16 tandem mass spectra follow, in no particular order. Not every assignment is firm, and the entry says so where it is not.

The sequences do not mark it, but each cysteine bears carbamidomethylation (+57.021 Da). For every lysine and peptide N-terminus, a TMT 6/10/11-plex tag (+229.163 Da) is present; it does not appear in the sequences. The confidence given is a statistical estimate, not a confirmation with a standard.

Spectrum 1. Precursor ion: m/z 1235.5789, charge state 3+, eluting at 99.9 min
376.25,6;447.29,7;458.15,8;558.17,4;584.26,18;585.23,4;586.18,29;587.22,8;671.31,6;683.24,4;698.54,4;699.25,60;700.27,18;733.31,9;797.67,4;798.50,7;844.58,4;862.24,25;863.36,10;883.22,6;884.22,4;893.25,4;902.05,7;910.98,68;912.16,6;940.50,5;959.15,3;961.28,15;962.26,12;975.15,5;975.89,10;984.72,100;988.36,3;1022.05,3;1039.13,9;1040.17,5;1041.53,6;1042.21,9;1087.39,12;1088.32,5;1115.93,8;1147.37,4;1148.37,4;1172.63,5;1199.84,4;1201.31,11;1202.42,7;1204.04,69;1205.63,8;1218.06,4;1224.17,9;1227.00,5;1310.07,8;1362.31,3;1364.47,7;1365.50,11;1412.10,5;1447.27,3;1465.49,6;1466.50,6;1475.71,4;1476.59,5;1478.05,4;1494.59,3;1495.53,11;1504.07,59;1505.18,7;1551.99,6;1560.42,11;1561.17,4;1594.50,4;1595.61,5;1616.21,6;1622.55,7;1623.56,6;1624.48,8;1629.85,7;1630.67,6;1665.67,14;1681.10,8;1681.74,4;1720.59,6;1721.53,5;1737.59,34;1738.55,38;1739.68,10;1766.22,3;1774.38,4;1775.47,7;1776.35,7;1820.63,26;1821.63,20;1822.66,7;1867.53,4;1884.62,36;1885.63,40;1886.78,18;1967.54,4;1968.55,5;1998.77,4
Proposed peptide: DLQLPSGFNCNFDFPEETCGWVYDHAK
Conf.: very strong
Modified residues: only the fixed ones
Error: +0.8 ppm
Observed mass: 3703.715 Da
What each peak is: 584.26 = y3 | 862.24 = y5 | 961.28 = y6 | 1147.37 = y7 | 1364.47 = y9 | 1465.49 = y10 | 733.31 = y10++ | 1594.50 = y11 | 797.67 = y11++ | 1820.63 = y13 | 910.98 = y13++ | 984.72 = y14++ | 1042.21 = y15++ | 1115.93 = y16++ | 1310.07 = y19++ | 1560.42 = y24++ | 1624.48 = y25++ | 458.15 = b2 | 586.18 = b3 | 883.22 = b6 | 1087.39 = b8 | 1201.31 = b9 | 1622.55 = b12 | 1737.59 = b13 | 1884.62 = b14 | 1665.67 = b26++ | 1720.59 = b13-NH3 | 558.17 = a3 | 699.25 = y4 or b4 | 975.89 = y14-NH3++ or y14-H2O++ | 1504.07 = y23++ or b23++ | 585.23 = y3 M+1 | 587.22 = b3 M+1 | 863.36 = y5 M+1 | 884.22 = b6 M+1 | 962.26 = y6 M+1 | 1088.32 = b8 M+1 | 1202.42 = b9 M+1 | 1466.50 = y10 M+1 | 1595.61 = y11 M+1 | 1623.56 = b12 M+1 | 1721.53 = b13-NH3 M+1 | 1738.55 = b13 M+1 | 1821.63 = y13 M+1 | 1885.63 = b14 M+1

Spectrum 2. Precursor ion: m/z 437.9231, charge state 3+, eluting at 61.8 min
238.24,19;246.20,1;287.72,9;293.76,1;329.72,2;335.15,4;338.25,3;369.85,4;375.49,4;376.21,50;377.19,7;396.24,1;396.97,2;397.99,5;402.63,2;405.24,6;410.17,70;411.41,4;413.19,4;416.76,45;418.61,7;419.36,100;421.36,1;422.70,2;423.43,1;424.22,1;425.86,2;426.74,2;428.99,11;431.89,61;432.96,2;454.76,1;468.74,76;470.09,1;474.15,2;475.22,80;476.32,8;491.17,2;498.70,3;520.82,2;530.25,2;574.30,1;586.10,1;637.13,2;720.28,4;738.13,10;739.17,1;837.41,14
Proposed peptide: DYETVVK
Conf.: very strong
Modified residues: only the fixed ones
Error: -1.0 ppm
Observed mass: 1310.747 Da
What each peak is: 376.21 = y1 | 475.22 = y2 | 238.24 = y2++ | 287.72 = y3++ | 338.25 = y4++ | 738.13 = b4 | 369.85 = b4++ | 837.41 = b5 | 419.36 = b5++ | 468.74 = b6++ | 720.28 = b4-H2O | 410.17 = b5-H2O++ | 431.89 = p-H2O+++ | 377.19 = y1 M+1 | 476.32 = y2 M+1 | 739.17 = b4 M+1

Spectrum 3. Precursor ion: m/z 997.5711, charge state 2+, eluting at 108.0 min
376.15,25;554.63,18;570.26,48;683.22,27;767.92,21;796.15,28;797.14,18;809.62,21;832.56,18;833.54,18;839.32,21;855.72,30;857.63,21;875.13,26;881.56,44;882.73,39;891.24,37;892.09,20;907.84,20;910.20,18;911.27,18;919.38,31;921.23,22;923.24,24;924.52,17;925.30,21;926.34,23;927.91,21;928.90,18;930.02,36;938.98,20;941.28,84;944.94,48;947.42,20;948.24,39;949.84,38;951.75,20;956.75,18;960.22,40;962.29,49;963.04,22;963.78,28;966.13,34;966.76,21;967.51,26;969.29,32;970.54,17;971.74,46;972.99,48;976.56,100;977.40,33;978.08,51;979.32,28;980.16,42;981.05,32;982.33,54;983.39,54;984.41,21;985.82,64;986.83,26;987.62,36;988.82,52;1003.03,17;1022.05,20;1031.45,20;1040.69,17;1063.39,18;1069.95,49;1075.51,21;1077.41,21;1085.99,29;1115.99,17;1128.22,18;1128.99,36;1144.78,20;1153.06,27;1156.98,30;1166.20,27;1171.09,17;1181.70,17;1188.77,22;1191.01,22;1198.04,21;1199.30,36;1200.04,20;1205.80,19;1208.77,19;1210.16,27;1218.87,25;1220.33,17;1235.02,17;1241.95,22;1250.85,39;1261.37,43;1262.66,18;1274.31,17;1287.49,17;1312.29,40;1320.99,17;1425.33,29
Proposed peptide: LVQLIECPIFTYLR
Conf.: strong
Modified residues: only the fixed ones
Error: +0.2 ppm
Observed mass: 1993.128 Da
What each peak is: 570.26 = b3 | 988.82 = p-H2O++

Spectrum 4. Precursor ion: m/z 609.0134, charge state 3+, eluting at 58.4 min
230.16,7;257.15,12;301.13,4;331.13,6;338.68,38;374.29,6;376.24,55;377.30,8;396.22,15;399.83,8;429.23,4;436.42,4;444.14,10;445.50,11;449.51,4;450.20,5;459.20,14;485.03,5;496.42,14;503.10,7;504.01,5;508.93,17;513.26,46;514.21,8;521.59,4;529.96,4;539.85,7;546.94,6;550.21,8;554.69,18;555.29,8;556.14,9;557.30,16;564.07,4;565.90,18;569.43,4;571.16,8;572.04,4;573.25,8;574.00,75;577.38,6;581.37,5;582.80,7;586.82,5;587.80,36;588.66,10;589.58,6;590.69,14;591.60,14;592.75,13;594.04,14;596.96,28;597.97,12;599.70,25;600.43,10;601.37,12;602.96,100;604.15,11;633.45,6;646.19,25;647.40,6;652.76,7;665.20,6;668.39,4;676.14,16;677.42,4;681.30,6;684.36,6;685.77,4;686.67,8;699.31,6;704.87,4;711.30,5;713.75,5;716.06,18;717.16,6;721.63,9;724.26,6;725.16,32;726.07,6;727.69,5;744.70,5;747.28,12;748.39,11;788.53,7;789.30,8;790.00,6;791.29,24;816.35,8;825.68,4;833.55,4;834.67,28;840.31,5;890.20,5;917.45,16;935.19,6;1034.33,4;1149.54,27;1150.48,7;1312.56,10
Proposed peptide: FLGVTSTVDYHK
Conf.: very strong
Modified residues: only the fixed ones
Error: -0.2 ppm
Observed mass: 1824.018 Da
What each peak is: 376.24 = y1 | 513.26 = y2 | 257.15 = y2++ | 676.14 = y3 | 338.68 = y3++ | 791.29 = y4 | 396.22 = y4++ | 496.42 = y6++ | 539.85 = y7++ | 590.69 = y8++ | 668.39 = y10++ | 646.19 = b4 | 747.28 = b5 | 1149.54 = b9 | 1312.56 = b10 | 816.35 = b6-H2O | 917.45 = b7-H2O | 459.20 = b7-H2O++ | 508.93 = b8-H2O++ | 725.16 = y11++ or b11++ | 602.96 = p-H2O+++ | 514.21 = y2 M+1 | 1150.48 = b9 M+1

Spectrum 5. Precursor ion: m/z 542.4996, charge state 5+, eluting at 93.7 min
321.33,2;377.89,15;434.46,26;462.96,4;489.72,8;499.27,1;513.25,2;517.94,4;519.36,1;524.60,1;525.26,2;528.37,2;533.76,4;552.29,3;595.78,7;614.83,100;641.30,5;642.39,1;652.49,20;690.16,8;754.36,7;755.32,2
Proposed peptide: VLAQLLGMVCEVRPQVHPNYR
Conf.: strong
Modified residues: only the fixed ones
Error: -0.0 ppm
Observed mass: 2707.462 Da
What each peak is: 595.78 = y14+++ | 614.83 = y15+++ | 652.49 = y16+++ | 690.16 = y17+++ | 513.25 = b3 | 641.30 = b4 | 754.36 = b5 | 377.89 = b5++ | 434.46 = b6++ | 642.39 = b4 M+1 | 755.32 = b5 M+1

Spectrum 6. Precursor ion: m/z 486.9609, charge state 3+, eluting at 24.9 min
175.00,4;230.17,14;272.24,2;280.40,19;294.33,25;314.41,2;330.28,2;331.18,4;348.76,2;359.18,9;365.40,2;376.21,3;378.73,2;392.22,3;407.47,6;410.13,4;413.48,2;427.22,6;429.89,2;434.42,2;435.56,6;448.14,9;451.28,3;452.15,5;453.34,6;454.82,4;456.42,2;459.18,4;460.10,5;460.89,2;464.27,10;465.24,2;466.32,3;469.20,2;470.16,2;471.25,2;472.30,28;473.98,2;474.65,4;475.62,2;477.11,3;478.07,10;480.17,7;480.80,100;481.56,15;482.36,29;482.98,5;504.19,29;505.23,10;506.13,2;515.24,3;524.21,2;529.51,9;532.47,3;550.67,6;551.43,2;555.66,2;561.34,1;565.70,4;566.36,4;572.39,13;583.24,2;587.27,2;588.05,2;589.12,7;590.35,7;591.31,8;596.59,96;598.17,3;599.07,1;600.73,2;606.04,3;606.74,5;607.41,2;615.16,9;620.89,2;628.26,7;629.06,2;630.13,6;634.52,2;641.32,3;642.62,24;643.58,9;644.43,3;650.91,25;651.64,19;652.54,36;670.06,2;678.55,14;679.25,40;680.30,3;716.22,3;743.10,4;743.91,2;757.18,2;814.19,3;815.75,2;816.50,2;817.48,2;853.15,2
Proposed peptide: EETPGALKR
Conf.: strong
Modified residues: only the fixed ones
Error: +0.1 ppm
Observed mass: 1457.861 Da
What each peak is: 532.47 = y2 | 359.18 = b1 | 464.27 = b7++ | 331.18 = a1 | 480.80 = p-H2O+++

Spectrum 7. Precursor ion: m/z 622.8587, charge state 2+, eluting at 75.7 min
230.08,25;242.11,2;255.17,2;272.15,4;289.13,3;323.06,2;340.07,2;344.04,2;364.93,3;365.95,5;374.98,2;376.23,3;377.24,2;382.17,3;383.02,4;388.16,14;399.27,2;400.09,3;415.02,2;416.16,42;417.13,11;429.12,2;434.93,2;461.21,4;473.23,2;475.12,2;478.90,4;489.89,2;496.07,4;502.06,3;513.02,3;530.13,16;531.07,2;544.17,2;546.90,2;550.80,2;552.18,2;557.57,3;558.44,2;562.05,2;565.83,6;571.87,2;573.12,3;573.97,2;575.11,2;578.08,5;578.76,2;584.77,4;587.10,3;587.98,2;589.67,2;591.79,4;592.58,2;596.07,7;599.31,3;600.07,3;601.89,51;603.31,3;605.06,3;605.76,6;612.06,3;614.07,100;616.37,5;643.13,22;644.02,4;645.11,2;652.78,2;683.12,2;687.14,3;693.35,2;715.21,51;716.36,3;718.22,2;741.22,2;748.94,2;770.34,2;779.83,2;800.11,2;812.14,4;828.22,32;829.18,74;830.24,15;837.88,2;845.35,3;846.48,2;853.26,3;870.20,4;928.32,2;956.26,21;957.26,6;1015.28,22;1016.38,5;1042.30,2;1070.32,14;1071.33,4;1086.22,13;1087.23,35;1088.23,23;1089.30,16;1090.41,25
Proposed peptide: WWILQNR
Conf.: very strong
Modified residues: only the fixed ones
Error: -0.0 ppm
Observed mass: 1243.703 Da
What each peak is: 530.13 = y4 | 643.13 = y5 | 829.18 = y6 | 416.16 = b1 | 601.89 = b2 | 715.21 = b3 | 828.22 = b4 | 956.26 = b5 | 1070.32 = b6 | 513.02 = y4-NH3 | 388.16 = a1 | 687.14 = a3 | 614.07 = p-H2O++ | 531.07 = y4 M+1 | 644.02 = y5 M+1 | 716.36 = b3 M+1 | 830.24 = y6 M+1 | 957.26 = b5 M+1 | 1071.33 = b6 M+1

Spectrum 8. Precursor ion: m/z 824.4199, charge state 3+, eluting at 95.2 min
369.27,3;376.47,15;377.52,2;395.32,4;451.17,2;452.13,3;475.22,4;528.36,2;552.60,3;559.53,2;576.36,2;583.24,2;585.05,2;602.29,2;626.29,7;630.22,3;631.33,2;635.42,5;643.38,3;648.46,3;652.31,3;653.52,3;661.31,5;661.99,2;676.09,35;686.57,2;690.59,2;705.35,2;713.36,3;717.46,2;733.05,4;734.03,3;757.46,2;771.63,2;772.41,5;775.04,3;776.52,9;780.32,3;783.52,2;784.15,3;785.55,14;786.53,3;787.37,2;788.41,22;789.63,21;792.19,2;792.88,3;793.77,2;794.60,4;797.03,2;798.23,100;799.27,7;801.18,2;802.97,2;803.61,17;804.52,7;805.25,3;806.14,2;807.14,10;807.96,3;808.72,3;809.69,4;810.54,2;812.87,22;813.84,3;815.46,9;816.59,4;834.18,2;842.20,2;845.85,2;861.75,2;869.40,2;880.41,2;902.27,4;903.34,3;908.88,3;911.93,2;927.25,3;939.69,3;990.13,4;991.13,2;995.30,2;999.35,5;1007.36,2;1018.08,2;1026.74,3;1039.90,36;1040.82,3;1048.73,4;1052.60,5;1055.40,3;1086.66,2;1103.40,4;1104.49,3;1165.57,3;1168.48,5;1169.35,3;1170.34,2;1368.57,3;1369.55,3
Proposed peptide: SNSLS(ph)EQLTVNSNPDTVK
Conf.: moderate
Other contenders: SNS(ph)LSEQLTVNSNPDTVK (very weak)
Observed mass: 2470.238 Da
What each peak is for the first candidate: 376.47 = y1 | 475.22 = y2 | 576.36 = y3 | 788.41 = y5 | 798.23 = b5 | 927.25 = b6 | 1055.40 = b7 | 1168.48 = b8 | 1368.57 = b10 | 785.55 = b12++ | 676.09 = b10-H2O++ | 776.52 = b12-H2O++ | 1039.90 = b17-H2O++ | 377.52 = y1 M+1 | 799.27 = b5 M+1 | 1169.35 = b8 M+1 | 1369.55 = b10 M+1

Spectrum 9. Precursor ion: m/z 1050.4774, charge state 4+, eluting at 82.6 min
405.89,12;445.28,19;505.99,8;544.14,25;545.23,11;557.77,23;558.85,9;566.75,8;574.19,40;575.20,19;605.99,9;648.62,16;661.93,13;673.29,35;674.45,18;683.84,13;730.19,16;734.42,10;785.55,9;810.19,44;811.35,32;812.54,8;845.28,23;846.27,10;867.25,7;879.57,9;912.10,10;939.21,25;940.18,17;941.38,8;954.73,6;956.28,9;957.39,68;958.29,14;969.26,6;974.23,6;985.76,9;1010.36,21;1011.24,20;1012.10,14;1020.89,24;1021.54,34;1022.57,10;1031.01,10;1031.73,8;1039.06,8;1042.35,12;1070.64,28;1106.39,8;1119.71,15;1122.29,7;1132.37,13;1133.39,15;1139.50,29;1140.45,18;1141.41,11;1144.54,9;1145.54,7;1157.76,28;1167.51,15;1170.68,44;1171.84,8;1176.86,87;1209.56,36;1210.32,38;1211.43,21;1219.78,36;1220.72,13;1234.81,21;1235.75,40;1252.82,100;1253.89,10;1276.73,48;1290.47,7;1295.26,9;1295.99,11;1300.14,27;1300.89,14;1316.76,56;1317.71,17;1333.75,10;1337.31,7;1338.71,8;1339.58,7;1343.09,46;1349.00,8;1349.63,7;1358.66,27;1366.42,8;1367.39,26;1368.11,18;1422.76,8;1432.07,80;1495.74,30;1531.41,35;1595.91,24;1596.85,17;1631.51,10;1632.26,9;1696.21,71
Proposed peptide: AQDADDESAYAVQYRPEAEEYTEQAEAEHVEAAQR
Conf.: very strong
Modified residues: only the fixed ones
Error: -0.8 ppm
Observed mass: 4197.880 Da
What each peak is: 445.28 = y4 | 574.19 = y5 | 673.29 = y6 | 810.19 = y7 | 1010.36 = y9 | 1139.50 = y10 | 1210.32 = y11 | 734.42 = y13++ | 1031.01 = y18++ | 1367.39 = y23++ | 544.14 = b3 | 730.19 = b5 | 845.28 = b6 | 974.23 = b7 | 1132.37 = b9 | 566.75 = b9++ | 1366.42 = b11 | 1234.81 = b20++ | 1209.56 = b30+++ | 956.28 = b7-H2O | 1349.63 = b11-NH3 | 957.39 = b15++ or b7-NH3 | 545.23 = b3 M+1 | 575.20 = y5 M+1 | 674.45 = y6 M+1 | 846.27 = b6 M+1 | 1140.45 = y10 M+1 | 1211.43 = y11 M+1

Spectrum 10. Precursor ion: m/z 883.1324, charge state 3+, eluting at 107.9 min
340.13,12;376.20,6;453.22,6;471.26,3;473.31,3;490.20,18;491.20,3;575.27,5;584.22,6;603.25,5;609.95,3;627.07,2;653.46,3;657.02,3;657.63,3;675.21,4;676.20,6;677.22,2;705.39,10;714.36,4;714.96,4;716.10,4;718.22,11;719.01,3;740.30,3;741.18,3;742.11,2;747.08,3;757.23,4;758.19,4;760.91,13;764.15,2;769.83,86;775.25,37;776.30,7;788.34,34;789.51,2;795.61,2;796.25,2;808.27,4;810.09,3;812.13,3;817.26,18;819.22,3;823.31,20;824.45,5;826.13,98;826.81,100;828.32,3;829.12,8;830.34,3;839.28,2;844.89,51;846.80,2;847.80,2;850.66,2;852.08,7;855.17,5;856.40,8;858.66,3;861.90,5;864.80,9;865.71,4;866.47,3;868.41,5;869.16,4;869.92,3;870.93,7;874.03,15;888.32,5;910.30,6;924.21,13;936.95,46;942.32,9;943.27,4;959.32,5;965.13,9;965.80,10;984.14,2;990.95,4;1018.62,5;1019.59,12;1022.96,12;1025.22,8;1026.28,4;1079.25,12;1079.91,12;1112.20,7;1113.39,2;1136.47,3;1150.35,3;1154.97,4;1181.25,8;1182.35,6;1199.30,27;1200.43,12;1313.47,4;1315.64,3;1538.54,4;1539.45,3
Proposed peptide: LDYNNAVMYDFLALGDINK
Conf.: strong
Modified residues: only the fixed ones
Error: -0.6 ppm
Observed mass: 2646.375 Da
What each peak is: 376.20 = y1 | 490.20 = y2 | 718.22 = y4 | 775.25 = y5 | 888.32 = y6 | 959.32 = y7 | 864.80 = y13++ | 1019.59 = b7 | 1150.35 = b8 | 1313.47 = b9 | 788.34 = b11++ | 844.89 = b12++ | 936.95 = b14++ | 965.80 = b15++ | 1022.96 = b16++ | 1079.91 = b17++ | 942.32 = y7-NH3 | 491.20 = y2 M+1 | 776.30 = y5 M+1 | 943.27 = y7-NH3 M+1

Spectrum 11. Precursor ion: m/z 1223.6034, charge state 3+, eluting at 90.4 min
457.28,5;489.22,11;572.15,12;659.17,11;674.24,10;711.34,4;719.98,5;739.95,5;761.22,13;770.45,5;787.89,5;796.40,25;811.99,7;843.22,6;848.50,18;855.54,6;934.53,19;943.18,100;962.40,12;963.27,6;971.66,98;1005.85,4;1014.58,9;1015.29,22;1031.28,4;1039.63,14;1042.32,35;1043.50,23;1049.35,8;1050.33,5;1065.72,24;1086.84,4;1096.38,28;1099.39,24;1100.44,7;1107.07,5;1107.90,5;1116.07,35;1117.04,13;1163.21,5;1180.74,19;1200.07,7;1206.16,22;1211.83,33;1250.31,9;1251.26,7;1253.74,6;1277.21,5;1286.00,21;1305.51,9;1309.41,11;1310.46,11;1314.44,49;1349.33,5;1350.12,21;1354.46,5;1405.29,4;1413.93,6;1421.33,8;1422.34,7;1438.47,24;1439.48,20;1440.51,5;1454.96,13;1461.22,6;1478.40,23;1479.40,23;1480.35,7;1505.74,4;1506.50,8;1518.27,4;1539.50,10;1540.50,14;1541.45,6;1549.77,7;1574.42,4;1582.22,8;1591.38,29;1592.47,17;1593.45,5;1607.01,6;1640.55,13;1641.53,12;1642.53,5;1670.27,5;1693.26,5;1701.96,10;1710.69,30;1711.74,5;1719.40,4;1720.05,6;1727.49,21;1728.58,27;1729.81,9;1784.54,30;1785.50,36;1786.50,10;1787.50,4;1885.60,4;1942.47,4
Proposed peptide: GAVDSPSQAGPLETTSGPPVLGGNSNSNSSGGAGTVGR
Conf.: very strong
Modified residues: only the fixed ones
Error: +0.2 ppm
Observed mass: 3667.788 Da
What each peak is: 489.22 = y5 | 674.24 = y8 | 761.22 = y9 | 1049.35 = y12 | 1163.21 = y13 | 1250.31 = y14 | 1421.33 = y16 | 1478.40 = y17 | 1591.38 = y18 | 796.40 = y18++ | 943.18 = y21++ | 971.66 = y22++ | 1015.29 = y23++ | 1065.72 = y24++ | 1116.07 = y25++ | 1180.74 = y26++ | 1286.00 = y28++ | 1314.44 = y29++ | 1349.33 = y30++ | 1505.74 = y33++ | 572.15 = b4 | 659.17 = b5 | 843.22 = b7 | 1042.32 = b9 | 1099.39 = b10 | 1309.41 = b12 | 1438.47 = b13 | 1539.50 = b14 | 1640.55 = b15 | 1727.49 = b16 | 1784.54 = b17 | 1039.63 = b20++ | 1096.38 = b21++ | 1454.96 = b29++ | 1031.28 = y12-H2O | 1574.42 = y18-NH3 | 1005.85 = y23-H2O++ | 1086.84 = b21-H2O++ | 962.40 = y11 or y22-H2O++ | 1710.69 = b16-NH3 or b36-H2O++ | 1043.50 = b9 M+1 | 1050.33 = y12 M+1 | 1100.44 = b10 M+1 | 1251.26 = y14 M+1 | 1422.34 = y16 M+1 | 1439.48 = b13 M+1 | 1479.40 = y17 M+1 | 1592.47 = y18 M+1 | 1641.53 = b15 M+1 | 1728.58 = b16 M+1 | 1785.50 = b17 M+1

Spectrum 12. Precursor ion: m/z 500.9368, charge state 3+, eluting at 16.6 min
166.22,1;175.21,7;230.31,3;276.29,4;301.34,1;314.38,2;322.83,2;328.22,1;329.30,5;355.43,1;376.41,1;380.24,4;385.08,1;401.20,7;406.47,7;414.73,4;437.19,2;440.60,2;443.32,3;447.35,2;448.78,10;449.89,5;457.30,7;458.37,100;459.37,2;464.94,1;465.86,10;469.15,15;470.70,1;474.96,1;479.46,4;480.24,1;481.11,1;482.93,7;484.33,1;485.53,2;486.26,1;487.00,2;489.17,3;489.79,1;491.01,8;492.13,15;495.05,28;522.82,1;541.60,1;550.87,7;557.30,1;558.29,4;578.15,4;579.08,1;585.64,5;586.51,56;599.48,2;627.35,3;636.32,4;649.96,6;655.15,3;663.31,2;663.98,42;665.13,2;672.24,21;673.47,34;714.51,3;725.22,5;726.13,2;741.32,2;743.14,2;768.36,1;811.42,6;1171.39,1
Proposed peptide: VQESPSSRPER
Conf.: very strong
Modified residues: only the fixed ones
Error: -0.6 ppm
Observed mass: 1499.789 Da
What each peak is: 175.21 = y1 | 401.20 = y3 | 414.73 = y7++ | 458.37 = y8++ | 329.30 = b1 | 457.30 = b2 | 673.47 = b4 | 550.87 = b8++ | 599.48 = b9++ | 663.98 = b10++ | 627.35 = y5-NH3 | 714.51 = y6-NH3 | 586.51 = b3 or y10++ | 495.05 = p-H2O+++

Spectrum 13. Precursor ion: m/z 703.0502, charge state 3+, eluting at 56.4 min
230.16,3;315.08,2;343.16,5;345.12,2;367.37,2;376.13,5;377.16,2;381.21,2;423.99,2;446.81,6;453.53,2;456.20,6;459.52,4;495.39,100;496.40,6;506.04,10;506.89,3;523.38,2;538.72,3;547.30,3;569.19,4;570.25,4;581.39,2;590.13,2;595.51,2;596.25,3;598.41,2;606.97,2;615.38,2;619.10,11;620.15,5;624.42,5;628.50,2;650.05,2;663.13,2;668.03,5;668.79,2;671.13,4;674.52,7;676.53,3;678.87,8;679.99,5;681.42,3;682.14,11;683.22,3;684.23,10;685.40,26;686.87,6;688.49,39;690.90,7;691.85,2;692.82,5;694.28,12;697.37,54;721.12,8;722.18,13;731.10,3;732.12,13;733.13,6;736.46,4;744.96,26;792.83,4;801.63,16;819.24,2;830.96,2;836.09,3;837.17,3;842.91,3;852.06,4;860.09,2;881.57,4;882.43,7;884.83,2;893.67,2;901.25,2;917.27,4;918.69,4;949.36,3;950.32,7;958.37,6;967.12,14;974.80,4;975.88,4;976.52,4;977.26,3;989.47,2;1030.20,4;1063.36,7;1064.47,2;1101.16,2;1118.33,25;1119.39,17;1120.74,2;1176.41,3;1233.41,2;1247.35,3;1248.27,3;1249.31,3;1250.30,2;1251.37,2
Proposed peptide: DRFLIDSNGQIITTER
Conf.: very strong
Modified residues: only the fixed ones
Error: +0.7 ppm
Observed mass: 2106.129 Da
What each peak is: 506.04 = y4 | 619.10 = y5 | 732.12 = y6 | 917.27 = y8 | 1118.33 = y10 | 1233.41 = y11 | 345.12 = b1 | 495.39 = b6++ | 1247.35 = b9 | 688.49 = b10++ | 744.96 = b11++ | 801.63 = b12++ | 967.12 = b15++ | 506.89 = y4 M+1 | 733.13 = y6 M+1 | 1119.39 = y10 M+1 | 1248.27 = b9 M+1

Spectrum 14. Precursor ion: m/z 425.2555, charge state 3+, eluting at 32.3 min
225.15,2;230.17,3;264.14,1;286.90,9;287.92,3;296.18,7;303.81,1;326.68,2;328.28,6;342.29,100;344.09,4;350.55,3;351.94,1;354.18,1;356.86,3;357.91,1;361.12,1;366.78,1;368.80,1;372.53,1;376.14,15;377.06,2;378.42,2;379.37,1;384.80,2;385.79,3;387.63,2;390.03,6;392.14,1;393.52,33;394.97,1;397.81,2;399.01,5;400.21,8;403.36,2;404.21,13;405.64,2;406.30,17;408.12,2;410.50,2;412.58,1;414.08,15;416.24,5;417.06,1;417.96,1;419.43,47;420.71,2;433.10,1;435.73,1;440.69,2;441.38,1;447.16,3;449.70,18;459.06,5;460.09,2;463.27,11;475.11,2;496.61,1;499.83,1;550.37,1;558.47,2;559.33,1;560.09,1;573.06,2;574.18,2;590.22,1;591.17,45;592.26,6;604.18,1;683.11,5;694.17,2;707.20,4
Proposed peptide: NENPLTK
Conf.: very weak
Observed mass: 1272.745 Da
What each peak is: 376.14 = y1 | 449.70 = b6++ | 419.43 = p-H2O+++ | 377.06 = y1 M+1

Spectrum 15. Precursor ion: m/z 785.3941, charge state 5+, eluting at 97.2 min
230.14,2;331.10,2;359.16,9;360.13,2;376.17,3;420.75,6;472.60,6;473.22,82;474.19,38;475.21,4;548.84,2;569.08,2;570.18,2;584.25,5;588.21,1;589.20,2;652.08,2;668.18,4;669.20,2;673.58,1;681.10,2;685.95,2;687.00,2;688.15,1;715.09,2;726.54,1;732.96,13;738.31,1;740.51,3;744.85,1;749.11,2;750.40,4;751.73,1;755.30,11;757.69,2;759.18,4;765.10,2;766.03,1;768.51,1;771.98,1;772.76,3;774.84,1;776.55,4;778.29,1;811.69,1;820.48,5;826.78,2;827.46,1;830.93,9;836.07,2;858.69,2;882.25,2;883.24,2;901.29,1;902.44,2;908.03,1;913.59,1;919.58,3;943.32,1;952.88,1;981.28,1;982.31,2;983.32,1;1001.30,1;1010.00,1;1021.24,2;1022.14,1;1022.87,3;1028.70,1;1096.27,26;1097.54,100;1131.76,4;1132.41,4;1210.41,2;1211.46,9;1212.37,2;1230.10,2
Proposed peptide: RGQPGDQQAPAEPVPFHTQPFSHYGQALCVAFR
Conf.: very strong
Modified residues: only the fixed ones
Error: +0.4 ppm
Observed mass: 3921.934 Da
What each peak is: 755.30 = y19+++ | 919.58 = y24+++ | 420.75 = b6++ | 1096.27 = b8 | 732.96 = b12++ | 830.93 = b14++ | 376.17 = y3-NH3

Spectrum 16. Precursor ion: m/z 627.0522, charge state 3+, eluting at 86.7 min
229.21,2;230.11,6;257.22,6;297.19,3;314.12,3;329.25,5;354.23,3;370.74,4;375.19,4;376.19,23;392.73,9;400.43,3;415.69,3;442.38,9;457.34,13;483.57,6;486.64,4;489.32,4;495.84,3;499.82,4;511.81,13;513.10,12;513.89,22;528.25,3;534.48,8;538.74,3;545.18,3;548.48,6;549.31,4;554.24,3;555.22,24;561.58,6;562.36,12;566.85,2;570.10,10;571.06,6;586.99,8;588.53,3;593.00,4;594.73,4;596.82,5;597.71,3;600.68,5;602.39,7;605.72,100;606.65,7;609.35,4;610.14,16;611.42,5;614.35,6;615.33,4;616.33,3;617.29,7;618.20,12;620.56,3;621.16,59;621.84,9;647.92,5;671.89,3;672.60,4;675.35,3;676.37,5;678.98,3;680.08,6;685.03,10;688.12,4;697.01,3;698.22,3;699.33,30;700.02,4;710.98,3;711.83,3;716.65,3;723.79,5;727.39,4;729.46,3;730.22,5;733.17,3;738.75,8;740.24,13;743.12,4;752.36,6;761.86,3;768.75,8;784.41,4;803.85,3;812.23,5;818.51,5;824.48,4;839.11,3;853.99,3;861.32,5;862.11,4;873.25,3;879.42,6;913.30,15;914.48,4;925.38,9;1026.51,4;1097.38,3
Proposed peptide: EVVGAVELLLNHK
Conf.: very strong
Modified residues: only the fixed ones
Error: +0.2 ppm
Observed mass: 1878.135 Da
What each peak is: 376.19 = y1 | 513.10 = y2 | 740.24 = y4 | 685.03 = b5 | 784.41 = b6 | 392.73 = b6++ | 913.30 = b7 | 457.34 = b7++ | 1026.51 = b8 | 513.89 = b8++ | 570.10 = b9++ | 610.14 = y3-NH3 | 618.20 = b10-H2O++ or b10-NH3++ | 621.16 = p-H2O+++ | 914.48 = b7 M+1

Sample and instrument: The sample was taken from Mus musculus. The proteins were cleaved with trypsin. Fragmentation method: CID. Fragment m/z values are accurate only to about 0.5.